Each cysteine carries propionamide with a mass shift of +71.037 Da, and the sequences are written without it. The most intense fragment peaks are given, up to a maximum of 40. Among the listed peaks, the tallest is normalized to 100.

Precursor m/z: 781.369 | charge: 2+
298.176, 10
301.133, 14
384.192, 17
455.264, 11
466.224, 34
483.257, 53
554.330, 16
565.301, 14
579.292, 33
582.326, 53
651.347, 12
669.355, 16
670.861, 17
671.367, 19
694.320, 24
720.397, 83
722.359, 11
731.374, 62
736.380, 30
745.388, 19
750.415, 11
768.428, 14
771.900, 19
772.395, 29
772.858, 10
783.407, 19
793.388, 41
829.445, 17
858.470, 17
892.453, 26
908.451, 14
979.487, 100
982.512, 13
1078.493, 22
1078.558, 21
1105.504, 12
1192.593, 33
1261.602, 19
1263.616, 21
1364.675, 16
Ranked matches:
  HYGVNCDDWLLR, 90%
Mods: only the fixed ones
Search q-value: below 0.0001
Protein: Synaptojanin-1 (SYNJ1, O43426)
Protein positions: 170-181
Protein's organism: Homo sapiens
Measured neutral mass: 1560.723 Da
Order taken from the database: H1-Y2, G3-V4, N5-L11
Labelled peaks: 1105.50 y8 | 1261.60 y10 | 301.13 b2 | 694.32 b11²⁺ | 772.86 prec-NH3²⁺

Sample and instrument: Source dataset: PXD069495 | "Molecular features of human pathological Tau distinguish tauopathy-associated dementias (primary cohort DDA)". Taxon: Homo sapiens. Conditions of this sample: material: cerebral cortex; clinical group: chronic traumatic encephalopathy; extract: sarkosyl-insoluble fraction. The proteins underwent trypsin digestion. MS/MS acquired on timsTOF Pro.